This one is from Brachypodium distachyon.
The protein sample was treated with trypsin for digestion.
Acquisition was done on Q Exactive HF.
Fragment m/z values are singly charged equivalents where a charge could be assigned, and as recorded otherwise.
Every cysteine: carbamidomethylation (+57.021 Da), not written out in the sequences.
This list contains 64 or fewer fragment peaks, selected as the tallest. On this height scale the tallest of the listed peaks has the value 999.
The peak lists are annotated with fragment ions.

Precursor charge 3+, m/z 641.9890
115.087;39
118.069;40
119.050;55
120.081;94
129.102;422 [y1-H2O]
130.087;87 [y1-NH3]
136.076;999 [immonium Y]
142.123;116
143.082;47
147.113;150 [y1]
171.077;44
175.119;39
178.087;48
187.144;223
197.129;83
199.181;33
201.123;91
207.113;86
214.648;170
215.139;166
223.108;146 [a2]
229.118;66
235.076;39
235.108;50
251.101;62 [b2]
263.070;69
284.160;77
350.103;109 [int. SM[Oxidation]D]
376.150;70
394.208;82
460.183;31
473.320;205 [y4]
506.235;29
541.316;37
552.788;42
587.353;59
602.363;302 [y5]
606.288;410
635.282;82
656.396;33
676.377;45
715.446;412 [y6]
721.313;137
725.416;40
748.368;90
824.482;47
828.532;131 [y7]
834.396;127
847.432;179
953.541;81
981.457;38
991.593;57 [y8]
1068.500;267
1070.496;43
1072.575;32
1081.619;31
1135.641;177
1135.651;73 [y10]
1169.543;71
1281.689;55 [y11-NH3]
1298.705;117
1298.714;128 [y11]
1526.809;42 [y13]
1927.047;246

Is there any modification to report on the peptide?
Yes, it bears oxidation on M3.

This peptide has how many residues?
Length: 16 residues.

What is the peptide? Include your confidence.
YSM[Oxidation]DLYGSYIIEGLRK
Est. probability: 0.99